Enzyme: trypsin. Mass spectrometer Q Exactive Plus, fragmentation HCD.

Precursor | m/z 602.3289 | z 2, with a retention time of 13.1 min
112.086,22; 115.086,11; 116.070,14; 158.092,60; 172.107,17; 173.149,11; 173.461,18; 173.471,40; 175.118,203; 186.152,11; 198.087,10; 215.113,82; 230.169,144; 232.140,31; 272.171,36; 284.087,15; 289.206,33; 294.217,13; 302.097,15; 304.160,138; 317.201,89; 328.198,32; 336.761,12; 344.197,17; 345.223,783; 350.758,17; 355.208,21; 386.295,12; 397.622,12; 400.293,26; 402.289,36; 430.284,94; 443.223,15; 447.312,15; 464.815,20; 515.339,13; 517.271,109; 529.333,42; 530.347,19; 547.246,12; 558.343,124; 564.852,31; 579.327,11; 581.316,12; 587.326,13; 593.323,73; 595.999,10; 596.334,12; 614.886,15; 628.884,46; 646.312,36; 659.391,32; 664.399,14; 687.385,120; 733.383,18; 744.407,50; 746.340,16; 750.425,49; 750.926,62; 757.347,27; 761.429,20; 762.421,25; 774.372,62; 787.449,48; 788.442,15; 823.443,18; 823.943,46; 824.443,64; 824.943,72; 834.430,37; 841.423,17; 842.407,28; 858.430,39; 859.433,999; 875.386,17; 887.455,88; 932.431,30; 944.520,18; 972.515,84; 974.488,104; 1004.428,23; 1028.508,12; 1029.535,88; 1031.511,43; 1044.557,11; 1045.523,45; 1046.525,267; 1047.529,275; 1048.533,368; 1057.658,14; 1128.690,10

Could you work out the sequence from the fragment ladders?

The precursor ion (m/z 602.3289, charge 2+) has a neutral mass of 1202.643 Da.

y ladder, read from the C-terminal end, beginning with water plus a proton (19.018):
y1 175.118: +156.100 = R
y2 232.140: +57.022 = G
y3 345.223: +113.083 = L/I
y5 517.271: +172.048 = tentatively D + G, order unknown
y6 646.312: +129.041 = E
y7 774.372: +128.060 = Q
y8 887.455: +113.083 = L/I
The last y ion falls 316.20 short of MH+, which corresponds to S with the terminal +229.16

b ladder from the N-terminus, baseline proton = 1.007:
b1 317.201: +316.194 = S with the terminal +229.16
b2 430.284: +113.083 = L/I
b3 558.343: +128.059 = Q
b4 687.385: +129.042 = E
b5 744.407: +57.022 = G
b6 859.433: +115.026 = D
b7 972.515: +113.082 = L/I
b8 1029.535: +57.020 = G
(MH+ - H2O) less the final b ion: 156.10 = R

With a calculated mass of 1202.646 Da, [+229.1629]-SLQEGDIGR is the matched peptide. Note that the steps do not separate L from I.

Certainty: very high
Fragment annotation: 112.086 -> imm. R-NH3; 158.092 -> y1-NH3; 175.118 -> y1; 215.113 -> y2-NH3; 230.169 -> tag ion; 232.140 -> y2; 284.087 -> int(EGD-H2O); 289.206 -> a1; 302.097 -> int(EGD); 317.201 -> b1; 328.198 -> y3-NH3; 345.223 -> y3; 402.289 -> a2; 430.284 -> b2; 443.223 -> y4-NH3; 517.271 -> y5; 530.347 -> a3; 558.343 -> b3; 593.323 -> parent-H2O++; 646.312 -> y6; 659.391 -> a4; 687.385 -> b4; 744.407 -> b5; 757.347 -> y7-NH3; 774.372 -> y7; 841.423 -> b6-H2O; 842.407 -> b6-NH3; 859.433 -> b6; 887.455 -> y8; 944.520 -> a7; 972.515 -> b7; 1029.535 -> b8
Likely co-fragmented peptide: [+229.1629]-K[+229.1629]LVEEAQAGDER/3 at m/z 601.67, with 304.160 -> y2; 547.246 -> y5; 746.340 -> y7; 875.386 -> y8; 1004.428 -> y9; 1057.658 -> b5